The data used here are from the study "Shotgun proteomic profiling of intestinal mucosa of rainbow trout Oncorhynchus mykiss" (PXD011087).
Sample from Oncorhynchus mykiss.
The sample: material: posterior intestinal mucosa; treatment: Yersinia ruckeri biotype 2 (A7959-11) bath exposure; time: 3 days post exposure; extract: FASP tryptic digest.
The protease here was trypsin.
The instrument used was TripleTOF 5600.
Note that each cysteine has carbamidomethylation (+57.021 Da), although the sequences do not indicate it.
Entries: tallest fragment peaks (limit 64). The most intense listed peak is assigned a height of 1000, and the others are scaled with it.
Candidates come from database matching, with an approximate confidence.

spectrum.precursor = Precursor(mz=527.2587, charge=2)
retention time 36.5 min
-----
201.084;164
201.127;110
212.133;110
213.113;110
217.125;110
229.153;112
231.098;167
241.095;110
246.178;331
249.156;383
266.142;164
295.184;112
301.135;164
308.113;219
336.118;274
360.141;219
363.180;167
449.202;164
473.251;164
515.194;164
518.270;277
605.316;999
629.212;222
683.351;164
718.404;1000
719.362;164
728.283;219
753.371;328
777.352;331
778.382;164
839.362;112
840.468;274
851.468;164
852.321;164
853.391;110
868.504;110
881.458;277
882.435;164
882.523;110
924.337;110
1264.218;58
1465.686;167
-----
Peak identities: 229.153 is y2-NH3, 246.178 is y2, 336.118 is b3, 360.141 is int. TEE, 449.202 is b4, 605.316 is y5, 718.404 is y6, 881.458 is y7
Interpretation: DGYITEEVK
Reliability: 98%
Modified residues: none; Elemental formula: C46H72N10O18; Mass error: +0.2 ppm; Explained intensity: 37%